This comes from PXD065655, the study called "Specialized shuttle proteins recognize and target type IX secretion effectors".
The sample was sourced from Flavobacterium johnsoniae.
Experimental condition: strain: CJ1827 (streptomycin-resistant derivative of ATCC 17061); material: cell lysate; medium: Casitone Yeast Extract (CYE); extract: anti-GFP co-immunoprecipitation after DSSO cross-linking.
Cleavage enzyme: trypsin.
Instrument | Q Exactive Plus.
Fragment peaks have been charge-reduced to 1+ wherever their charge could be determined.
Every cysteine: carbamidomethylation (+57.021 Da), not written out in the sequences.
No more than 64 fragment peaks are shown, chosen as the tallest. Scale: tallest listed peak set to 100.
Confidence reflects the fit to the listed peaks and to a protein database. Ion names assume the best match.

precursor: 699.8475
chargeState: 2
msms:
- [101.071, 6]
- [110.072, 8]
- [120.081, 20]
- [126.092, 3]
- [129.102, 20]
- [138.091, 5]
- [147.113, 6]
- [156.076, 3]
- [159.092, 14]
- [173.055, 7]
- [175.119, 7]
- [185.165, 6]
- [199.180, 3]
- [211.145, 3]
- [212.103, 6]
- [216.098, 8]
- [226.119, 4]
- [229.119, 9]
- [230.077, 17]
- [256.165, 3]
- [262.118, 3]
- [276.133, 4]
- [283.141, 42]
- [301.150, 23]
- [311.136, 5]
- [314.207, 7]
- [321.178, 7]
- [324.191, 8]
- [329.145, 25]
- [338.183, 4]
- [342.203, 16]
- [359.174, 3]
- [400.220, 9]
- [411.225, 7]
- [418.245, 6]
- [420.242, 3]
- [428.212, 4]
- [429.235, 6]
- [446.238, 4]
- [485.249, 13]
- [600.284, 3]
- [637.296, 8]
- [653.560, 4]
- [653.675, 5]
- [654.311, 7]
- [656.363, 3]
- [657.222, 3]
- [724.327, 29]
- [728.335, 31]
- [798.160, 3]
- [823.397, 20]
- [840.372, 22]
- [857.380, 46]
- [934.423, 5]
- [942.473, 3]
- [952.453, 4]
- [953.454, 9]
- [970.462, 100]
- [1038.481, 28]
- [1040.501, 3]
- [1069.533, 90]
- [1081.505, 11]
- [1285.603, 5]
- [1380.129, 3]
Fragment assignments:
y1 +K	147.113
y6	654.311
y8 +GE	840.372
y9 +L	953.454
y11 +GA	1081.505
y13 +GF	1285.603
b5	446.238
y1-H2O	129.102
a5	418.245
F immonium	120.081
Possible sequences:
* IGFGALGEGYATDK - strong, 90%
Intensity explained: 14% | Backbone bonds with an ion: 6 of 13 | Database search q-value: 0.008 | Source protein: FAD:protein FMN transferase (BKM63_19685, A0A1J7CF64) | Position in protein: 169-182 | Species: Flavobacterium johnsoniae | Neutral mass: 1397.680 Da | Order not fixed by the main ion series: G2-F3, G4-A5, G7-E8, G9-D13